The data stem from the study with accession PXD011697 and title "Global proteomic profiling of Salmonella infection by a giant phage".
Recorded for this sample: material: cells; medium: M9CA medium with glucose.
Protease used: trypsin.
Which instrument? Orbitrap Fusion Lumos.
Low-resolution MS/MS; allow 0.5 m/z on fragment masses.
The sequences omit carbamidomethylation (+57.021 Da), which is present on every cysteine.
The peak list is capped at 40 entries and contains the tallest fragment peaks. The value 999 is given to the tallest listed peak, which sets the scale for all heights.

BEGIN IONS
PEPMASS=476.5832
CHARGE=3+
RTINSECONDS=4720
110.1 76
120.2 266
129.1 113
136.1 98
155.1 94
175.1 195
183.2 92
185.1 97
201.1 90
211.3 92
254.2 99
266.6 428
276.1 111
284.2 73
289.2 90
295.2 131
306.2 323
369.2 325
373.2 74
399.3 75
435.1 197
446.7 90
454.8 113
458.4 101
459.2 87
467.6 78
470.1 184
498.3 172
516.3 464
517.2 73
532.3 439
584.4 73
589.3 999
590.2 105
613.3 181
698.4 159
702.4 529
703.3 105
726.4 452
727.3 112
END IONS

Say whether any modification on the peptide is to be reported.
No, none.

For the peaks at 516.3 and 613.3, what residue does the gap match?
The step is 97.0; proline (P) has residue mass 97.1 and matches it.

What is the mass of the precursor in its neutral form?
A neutral mass of 1426.728 Da follows from (m/z − 1.00728) × 3.

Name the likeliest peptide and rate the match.
FPGVDPLLGPEMR 99%

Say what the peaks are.
120.2 imm F | 175.1 y1 | 266.6 y4^2+ | 284.2 b3-H2O | 289.2 y2-NH3 | 295.2 y5^2+ | 306.2 y2 | 373.2 a4 | 399.3 y7-H2O^2+ | 435.1 y3 | 498.3 b5-H2O | 516.3 b5 | 517.2 b5 M+1 | 532.3 y4 | 589.3 y5 | 590.2 y5 M+1 | 613.3 b6 | 702.4 y6 | 703.3 y6 M+1 | 726.4 b7 | 727.3 b7 M+1